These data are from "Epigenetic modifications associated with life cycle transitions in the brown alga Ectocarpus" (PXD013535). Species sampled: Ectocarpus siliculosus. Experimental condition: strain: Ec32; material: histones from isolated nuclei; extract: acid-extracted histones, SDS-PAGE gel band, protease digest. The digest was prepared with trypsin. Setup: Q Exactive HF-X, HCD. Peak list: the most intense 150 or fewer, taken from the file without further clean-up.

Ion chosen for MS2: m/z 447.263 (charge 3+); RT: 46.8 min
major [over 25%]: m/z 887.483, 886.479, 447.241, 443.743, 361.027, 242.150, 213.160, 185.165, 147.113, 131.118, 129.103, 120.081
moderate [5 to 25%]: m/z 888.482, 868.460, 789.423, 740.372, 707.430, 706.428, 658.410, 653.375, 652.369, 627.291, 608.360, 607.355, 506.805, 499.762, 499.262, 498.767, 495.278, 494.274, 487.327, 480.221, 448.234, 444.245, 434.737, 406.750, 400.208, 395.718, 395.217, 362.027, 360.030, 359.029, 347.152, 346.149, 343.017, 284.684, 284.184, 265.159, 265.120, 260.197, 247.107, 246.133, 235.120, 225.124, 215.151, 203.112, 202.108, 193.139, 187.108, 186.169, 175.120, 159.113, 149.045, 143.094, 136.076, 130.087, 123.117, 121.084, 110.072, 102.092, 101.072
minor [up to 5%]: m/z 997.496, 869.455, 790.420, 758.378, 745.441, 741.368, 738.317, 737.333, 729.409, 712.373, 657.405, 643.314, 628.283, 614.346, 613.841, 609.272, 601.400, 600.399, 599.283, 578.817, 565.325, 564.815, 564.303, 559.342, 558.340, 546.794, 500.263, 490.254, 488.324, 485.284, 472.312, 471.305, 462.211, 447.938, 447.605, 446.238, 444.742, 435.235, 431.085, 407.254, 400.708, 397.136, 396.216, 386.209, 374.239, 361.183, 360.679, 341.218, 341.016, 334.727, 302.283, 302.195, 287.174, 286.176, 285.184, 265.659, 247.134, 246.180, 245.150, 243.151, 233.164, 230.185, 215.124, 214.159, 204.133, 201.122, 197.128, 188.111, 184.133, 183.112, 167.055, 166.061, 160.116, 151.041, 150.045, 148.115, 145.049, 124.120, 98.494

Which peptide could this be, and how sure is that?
{"IVLQPHSSAFLK": "99%"}

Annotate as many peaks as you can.
imm Q 101.072 | imm H 110.072 | imm F 120.081 | imm F isotope 121.084 | y1-H2O 129.103 | y1-NH3 130.087 | y1 147.113 | y1 isotope 148.115 | a2 185.165 | a2 isotope 186.169 | y3^2 204.133 | b2 213.160 | internal PH 235.120 | internal LQ 242.150 | internal LQ isotope 243.151 | y2 260.197 | internal VLQ 341.218 | y7-H2O^2 386.209 | y7^2 395.217 | y7^2 isotope 395.718 | y7^2 2nd isotope 396.216 | y8-H2O^2 434.737 | y8-H2O^2 isotope 435.235 | y8^2 443.743 | y8^2 isotope 444.245 | internal PHSSA 480.221 | y9-H2O^2 498.767 | y9-NH3^2 499.262 | y9-NH3^2 isotope 499.762 | y9-NH3^2 2nd isotope 500.263 | y11^2 613.841 | y11^2 isotope 614.346 | internal PHSSAF 627.291 | y6 652.369 | y6 isotope 653.375 | y7 789.423 | y7 isotope 790.420 | y8-H2O 868.460 | y8-H2O isotope 869.455 | y8 886.479 | y8 isotope 887.483 | y8 2nd isotope 888.482 | y9-NH3 997.496

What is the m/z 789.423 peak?
The identity of the m/z 789.423 peak is y7: the last 7 residues (HSSAFLK), charge 1+.

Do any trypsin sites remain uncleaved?
Zero missed sites.

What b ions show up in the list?
b2.

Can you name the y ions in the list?
y1, y2, y3, y6, y7, y8 and y11.